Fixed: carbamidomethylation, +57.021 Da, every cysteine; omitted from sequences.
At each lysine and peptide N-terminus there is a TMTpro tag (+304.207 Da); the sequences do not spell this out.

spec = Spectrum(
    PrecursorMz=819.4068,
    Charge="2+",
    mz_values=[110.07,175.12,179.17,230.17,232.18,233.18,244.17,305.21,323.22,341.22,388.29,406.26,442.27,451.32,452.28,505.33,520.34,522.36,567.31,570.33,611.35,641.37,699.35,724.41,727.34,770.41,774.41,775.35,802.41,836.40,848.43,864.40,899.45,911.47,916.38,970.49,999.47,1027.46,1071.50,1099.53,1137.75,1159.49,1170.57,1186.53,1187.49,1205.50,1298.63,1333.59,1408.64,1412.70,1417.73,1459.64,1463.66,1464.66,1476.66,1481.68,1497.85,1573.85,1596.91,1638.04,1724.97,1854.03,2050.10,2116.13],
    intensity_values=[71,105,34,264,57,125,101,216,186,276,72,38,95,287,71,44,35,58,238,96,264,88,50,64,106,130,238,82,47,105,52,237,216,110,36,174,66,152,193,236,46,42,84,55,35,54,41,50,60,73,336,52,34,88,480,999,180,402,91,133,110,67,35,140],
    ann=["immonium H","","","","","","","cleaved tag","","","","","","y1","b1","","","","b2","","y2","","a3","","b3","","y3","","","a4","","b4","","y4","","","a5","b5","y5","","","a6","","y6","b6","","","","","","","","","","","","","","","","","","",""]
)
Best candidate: FDCHYCK, 0.99
Modifications: only the fixed ones; Theoretical neutral mass: 1636.7987 Da; Bond coverage: 6 of 6; Source protein: Four and a half LIM domains protein 2 (FHL2, A0A9F2R1F9); Protein's organism: Python bivittatus; Observed mass: 1636.799 Da

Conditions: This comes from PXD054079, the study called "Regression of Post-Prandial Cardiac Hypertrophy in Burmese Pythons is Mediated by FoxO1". The sample material stems from Python bivittatus. Conditions of this sample: material: heart ventricle tissue; mixed: pooled feeding timepoints (TMT multiplex). The peptides result from digestion with trypsin. Run on Q Exactive HF-X. Multiply charged fragments may be listed at their singly charged m/z, since the data were charge-deconvoluted.